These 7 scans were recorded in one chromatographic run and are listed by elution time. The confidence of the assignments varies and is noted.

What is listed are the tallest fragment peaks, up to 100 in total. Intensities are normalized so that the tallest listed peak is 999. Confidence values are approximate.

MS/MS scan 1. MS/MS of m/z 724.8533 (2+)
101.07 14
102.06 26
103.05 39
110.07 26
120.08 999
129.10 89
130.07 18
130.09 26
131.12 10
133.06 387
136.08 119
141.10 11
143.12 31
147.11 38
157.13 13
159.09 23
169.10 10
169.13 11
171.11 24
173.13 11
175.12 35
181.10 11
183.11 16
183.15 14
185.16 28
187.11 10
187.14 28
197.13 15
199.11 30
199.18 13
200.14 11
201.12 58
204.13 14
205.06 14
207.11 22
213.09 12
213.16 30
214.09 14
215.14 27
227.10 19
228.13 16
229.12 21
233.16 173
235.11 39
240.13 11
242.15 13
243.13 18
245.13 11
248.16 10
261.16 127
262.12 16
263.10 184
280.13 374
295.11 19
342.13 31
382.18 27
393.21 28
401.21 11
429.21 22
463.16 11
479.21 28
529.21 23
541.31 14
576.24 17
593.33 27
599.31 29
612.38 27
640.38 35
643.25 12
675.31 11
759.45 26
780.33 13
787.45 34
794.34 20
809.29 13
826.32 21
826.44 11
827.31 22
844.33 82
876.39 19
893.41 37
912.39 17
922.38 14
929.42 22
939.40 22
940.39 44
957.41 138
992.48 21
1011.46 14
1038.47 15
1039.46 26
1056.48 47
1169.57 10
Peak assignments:
Imm-F: 120.08
y(1): 133.06
Imm-Y: 136.08
int LV-CO: 185.16
int NL-CO: 200.14
int M(ox)G: 205.06
a(2): 207.11
int LV: 213.16
int NL: 228.13
int IF-CO: 233.16
b(2): 235.11
int IF: 261.16
y(2)-H2O: 262.12
y(2)-NH3: 263.10
y(2): 280.13
int FM(ox): 295.11
b(3): 382.18
y(3): 393.21
b(4): 529.21
b(6): 643.25
b(8)-CH4SO: 780.33
b(8)-H2O: 826.32
b(8)-NH3: 827.31
b(8): 844.33
b(9)-CH4SO: 893.41
a(9): 929.42
b(9)-H2O: 939.40
b(9)-NH3: 940.39
b(9): 957.41
b(10)-CH4SO: 992.48
b(10)-H2O: 1038.47
b(10)-NH3: 1039.46
b(10): 1056.48
b(11): 1169.57
Possible sequences:
- YAFM(ox)GGSNLVIFN, very strong
Mods: oxidation on M4
Calculated mass: 1447.6806 Da
Protein match: Extracellular solute-binding protein family 1 (Cthe_1020, A3DE73)
Protein positions: 329-341
Species: Acetivibrio thermocellus

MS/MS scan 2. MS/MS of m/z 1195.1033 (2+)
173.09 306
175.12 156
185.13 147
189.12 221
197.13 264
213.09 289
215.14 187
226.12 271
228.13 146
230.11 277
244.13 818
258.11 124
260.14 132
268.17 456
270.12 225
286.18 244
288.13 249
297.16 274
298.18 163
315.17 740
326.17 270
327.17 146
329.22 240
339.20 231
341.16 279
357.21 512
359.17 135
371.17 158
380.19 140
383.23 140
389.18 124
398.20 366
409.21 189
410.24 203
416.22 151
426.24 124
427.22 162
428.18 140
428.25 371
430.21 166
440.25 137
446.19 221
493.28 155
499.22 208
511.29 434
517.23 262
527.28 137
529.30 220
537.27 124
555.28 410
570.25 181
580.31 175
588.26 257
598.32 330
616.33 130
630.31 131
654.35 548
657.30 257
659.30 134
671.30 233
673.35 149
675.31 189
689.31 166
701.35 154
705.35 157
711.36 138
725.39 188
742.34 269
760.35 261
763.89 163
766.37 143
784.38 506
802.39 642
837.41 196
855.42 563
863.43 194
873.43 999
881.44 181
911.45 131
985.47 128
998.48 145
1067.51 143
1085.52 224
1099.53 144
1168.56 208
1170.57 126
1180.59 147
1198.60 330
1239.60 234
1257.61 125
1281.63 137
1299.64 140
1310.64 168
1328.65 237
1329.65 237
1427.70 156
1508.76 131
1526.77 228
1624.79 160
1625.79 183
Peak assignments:
y(2): 189.12
b(2)-H2O: 197.13
b(2): 215.14
int TAA-H2O: 226.12
int TAA: 244.13
int GEA: 258.11
b(3)-H2O: 268.17
b(3): 286.18
int TAAA: 315.17
int PDI: 326.17
a(4): 329.22
b(4)-H2O: 339.20
int WTA-H2O: 341.16
b(4): 357.21
int WTA: 359.17
int TWT-H2O: 371.17
int TWT: 389.18
b(5)-H2O: 410.24
int PDIT: 427.22
b(5): 428.25
int WTAA: 430.21
b(6)-H2O: 511.29
b(6): 529.30
int PDITQ: 555.28
b(7)-H2O: 598.32
b(7): 616.33
int PDITQV: 654.35
b(8): 673.35
b(9)-H2O: 784.38
b(9): 802.39
b(10)-H2O: 855.42
y(9): 863.43
b(10): 873.43
b(12)-H2O: 1067.51
b(12): 1085.52
b(13)-H2O: 1180.59
b(13): 1198.60
b(14)-H2O: 1281.63
b(14): 1299.64
b(15): 1427.70
b(16)-H2O: 1508.76
b(16): 1526.77
Possible sequences:
- ITAAATSGEAPDITQVGSTWTAAIG, very strong
Mods: none
Calculated mass: 2388.1809 Da
Protein match: Extracellular solute-binding protein family 1 (Cthe_1020, A3DE73)
Protein positions: 97-121
Species: Acetivibrio thermocellus

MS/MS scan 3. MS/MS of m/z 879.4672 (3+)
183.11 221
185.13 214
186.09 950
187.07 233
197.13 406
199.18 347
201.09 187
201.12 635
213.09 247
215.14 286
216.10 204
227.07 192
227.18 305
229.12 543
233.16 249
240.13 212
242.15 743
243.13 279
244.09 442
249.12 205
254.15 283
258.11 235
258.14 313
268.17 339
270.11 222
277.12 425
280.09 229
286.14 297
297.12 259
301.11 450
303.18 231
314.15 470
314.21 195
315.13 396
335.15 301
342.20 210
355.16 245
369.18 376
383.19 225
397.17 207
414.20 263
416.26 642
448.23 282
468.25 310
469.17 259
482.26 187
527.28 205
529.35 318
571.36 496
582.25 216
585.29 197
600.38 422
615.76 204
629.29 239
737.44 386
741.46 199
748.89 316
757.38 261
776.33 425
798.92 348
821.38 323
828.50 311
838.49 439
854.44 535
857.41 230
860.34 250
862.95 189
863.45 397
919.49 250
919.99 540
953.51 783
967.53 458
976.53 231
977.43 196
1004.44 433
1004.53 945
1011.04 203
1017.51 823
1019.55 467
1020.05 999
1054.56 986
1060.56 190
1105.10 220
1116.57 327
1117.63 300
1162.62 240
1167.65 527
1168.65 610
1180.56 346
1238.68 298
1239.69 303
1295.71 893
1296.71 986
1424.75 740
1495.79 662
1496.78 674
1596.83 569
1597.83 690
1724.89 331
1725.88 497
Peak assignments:
b(2): 186.09
int GIS-H2O: 240.13
int GAL: 242.15
int AEG: 258.11
int GIS: 258.14
int DGI: 286.14
b(3)-NH3: 297.12
int QDG: 301.11
y(2): 303.18
b(3): 314.15
int ISL: 314.21
int AQD: 315.13
int QDGI: 414.20
y(3): 416.26
b(5)-NH3: 469.17
y(4): 529.35
b(6)-NH3: 582.25
y(5): 600.38
y(6): 737.44
y(15)++: 798.92
y(7): 838.49
y(16)-NH3++: 854.44
y(16)++: 862.95
y(17)++: 919.49
y(17)++ isotope: 919.99
y(19)-NH3++: 1011.04
y(19)++: 1019.55
y(19)++ isotope: 1020.05
y(9): 1054.56
y(10): 1167.65
y(10) isotope: 1168.65
y(11): 1238.68
y(11) isotope: 1239.69
y(12): 1295.71
y(12) isotope: 1296.71
y(13): 1424.75
y(14): 1495.79
y(14) isotope: 1496.78
y(15): 1596.83
y(15) isotope: 1597.83
y(16): 1724.89
y(16) isotope: 1725.88
Possible sequences:
- NAQDGISLIQTAEGALTDTHAILQR, moderate

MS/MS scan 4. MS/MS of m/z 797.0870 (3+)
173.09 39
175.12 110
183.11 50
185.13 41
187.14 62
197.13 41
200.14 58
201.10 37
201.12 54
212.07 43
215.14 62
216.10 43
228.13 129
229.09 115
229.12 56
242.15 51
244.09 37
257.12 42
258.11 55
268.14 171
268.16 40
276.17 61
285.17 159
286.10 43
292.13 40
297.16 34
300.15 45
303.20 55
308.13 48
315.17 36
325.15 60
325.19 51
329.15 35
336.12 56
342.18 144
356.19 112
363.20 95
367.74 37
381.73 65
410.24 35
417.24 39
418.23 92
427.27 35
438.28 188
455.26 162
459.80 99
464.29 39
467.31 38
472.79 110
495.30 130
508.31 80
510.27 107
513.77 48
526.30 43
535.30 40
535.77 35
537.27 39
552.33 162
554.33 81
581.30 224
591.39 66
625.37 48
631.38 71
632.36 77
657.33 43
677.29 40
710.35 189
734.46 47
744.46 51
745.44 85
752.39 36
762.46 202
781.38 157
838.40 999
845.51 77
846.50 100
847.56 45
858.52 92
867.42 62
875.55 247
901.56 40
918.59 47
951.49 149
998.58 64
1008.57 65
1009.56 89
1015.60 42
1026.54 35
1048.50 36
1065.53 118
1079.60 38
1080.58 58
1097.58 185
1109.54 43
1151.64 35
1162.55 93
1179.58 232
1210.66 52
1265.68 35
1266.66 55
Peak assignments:
y(1): 175.12
int AI: 185.13
int IN-CO: 200.14
int NN-CO: 201.10
int IN: 228.13
int NN: 229.09
int LGA: 242.15
int GAE: 258.11
b(2)-NH3: 268.14
int PLG: 268.16
y(2): 276.17
b(2): 285.17
b(6)++: 325.19
int GAEA: 329.15
int LC(triox)A: 336.12
int INN: 342.18
int NLGA: 356.19
y(3): 363.20
b(7)++: 381.73
b(8)++: 438.28
int INNL: 455.26
a(4): 467.31
b(4): 495.30
y(4): 510.27
b(9)++: 513.77
b(5)-NH3: 535.30
b(5): 552.33
y(5): 581.30
int PLGPLL: 591.39
y(6): 710.35
a(7): 734.46
b(7)-NH3: 745.44
b(7): 762.46
y(7): 781.38
y(8): 838.40
b(8)-NH3: 858.52
b(8): 875.55
y(9): 951.49
b(9): 1026.54
y(10)-NH3: 1048.50
y(10): 1065.53
b(10): 1097.58
y(11)-NH3: 1162.55
y(11): 1179.58
b(11): 1210.66
Possible sequences:
- QRPLGPLLC(triox)AINNLGAEAFSTR, strong
Mods: trioxidation on C9
Calculated mass: 2388.2220 Da
Protein match: 3-phosphoshikimate 1-carboxyvinyltransferase (aroA, A3DK03)
Protein positions: 118-139
Species: Acetivibrio thermocellus

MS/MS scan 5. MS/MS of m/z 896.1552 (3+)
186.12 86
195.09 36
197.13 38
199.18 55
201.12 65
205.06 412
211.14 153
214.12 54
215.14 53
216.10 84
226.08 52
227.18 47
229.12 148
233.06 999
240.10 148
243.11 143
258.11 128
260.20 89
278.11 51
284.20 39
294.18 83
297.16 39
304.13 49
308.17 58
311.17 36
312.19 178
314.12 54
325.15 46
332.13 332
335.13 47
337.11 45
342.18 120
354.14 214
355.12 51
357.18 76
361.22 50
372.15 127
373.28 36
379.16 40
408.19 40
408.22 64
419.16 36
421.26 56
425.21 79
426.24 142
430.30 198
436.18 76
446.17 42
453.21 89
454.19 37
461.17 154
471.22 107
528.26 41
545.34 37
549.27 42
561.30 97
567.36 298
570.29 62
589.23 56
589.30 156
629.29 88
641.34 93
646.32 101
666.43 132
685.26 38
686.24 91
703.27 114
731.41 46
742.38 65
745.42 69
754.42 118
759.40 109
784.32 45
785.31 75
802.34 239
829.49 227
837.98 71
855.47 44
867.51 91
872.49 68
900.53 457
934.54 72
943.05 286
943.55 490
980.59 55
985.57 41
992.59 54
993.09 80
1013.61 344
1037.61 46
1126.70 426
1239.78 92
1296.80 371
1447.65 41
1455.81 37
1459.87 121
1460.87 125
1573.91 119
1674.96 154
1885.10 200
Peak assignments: no ion series assigned
Possible sequences: no confident match

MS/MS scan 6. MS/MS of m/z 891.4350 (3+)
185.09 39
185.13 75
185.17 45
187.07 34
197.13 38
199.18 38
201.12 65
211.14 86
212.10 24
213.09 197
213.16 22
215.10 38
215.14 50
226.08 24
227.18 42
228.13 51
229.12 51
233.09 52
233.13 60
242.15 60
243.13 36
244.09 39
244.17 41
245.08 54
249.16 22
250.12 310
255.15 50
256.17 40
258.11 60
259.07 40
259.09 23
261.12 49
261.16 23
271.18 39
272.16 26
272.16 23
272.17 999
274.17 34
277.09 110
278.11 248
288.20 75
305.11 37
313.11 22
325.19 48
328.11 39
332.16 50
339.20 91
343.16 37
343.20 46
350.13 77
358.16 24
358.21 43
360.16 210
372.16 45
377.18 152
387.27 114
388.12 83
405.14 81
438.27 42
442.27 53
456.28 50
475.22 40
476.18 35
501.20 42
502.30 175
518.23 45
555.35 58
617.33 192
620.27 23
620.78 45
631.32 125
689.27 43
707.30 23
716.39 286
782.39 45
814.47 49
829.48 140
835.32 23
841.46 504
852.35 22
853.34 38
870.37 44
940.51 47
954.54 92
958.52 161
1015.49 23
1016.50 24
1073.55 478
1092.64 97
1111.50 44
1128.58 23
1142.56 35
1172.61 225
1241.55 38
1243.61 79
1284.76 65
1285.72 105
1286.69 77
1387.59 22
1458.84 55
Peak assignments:
a(2): 250.12
y(2)-NH3: 271.18
b(2): 278.11
y(2): 288.20
int VNQ(deam): 343.16
int DEI: 358.16
b(3)-NH3: 360.16
b(3): 377.18
y(3): 387.27
int QEM(ox): 405.14
int M(ox)LVD: 475.22
y(4): 502.30
int LQEM(ox): 518.23
y(5): 617.33
b(5): 620.27
b(6): 707.30
y(6): 716.39
y(7): 829.48
b(7)-H2O: 852.35
b(7)-NH3: 853.34
b(7): 870.37
y(8)-H2O: 940.51
y(8): 958.52
y(9): 1073.55
b(9): 1111.50
y(10): 1172.61
b(11): 1387.59
Possible sequences:
- NYVNQ(deam)SYLQEM(ox)LVDEIVDDVLR, weak
- NYVN(deam)QSYLQEM(ox)LVDEIVDDVLR, very weak
Protein match: Trigger factor (tig, B5Y8Q5)
Protein positions: 54-75
Species: Coprothermobacter proteolyticus

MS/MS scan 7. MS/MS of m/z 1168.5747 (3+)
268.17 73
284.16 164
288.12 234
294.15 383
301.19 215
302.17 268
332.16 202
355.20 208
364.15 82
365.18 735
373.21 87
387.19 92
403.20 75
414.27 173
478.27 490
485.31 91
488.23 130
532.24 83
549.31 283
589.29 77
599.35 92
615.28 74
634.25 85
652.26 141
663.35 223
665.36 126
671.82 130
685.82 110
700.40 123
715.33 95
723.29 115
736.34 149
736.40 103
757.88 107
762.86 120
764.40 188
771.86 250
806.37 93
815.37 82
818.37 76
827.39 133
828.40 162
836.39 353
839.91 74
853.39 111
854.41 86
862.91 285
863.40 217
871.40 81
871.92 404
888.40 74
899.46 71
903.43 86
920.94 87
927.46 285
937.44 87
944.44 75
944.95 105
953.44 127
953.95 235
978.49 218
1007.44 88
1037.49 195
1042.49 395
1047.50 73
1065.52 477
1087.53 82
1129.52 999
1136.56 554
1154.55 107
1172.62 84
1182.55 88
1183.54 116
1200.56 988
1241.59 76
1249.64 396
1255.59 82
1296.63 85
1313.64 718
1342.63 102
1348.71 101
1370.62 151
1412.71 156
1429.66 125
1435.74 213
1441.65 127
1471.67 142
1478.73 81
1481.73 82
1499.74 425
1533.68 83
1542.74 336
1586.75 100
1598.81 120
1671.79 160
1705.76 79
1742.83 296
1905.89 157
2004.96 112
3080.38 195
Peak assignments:
a(3): 302.17
b(18)-H2O++: 944.95
b(18)++: 953.95
b(20)-NH3++: 1087.53
b(21)-H2O++: 1136.56
y(11): 1313.64
b(14): 1429.66
y(12): 1441.65
b(15): 1542.74
Possible sequences:
- ISEENPGNTSTLGEIIHNRQVM(ox)EELAQRGVK with a calcium ion in place of two protons (+37.947 Da); the site is not settled, very weak

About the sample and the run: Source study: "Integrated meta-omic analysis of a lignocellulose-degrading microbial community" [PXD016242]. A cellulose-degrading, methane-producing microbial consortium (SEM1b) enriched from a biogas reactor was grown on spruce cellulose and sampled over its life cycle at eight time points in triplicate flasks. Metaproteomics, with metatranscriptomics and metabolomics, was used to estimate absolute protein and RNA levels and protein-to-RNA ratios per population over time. The sample: organism: SEM1b microbial consortium (Ruminiclostridium thermocellum, Coprothermobacter proteolyticus, Methanothermobacter thermautotrophicus and others); material: cells from culture; medium: spruce cellulose medium; time: 23 h. The protease here was trypsin. These are HCD spectra acquired on Q Exactive.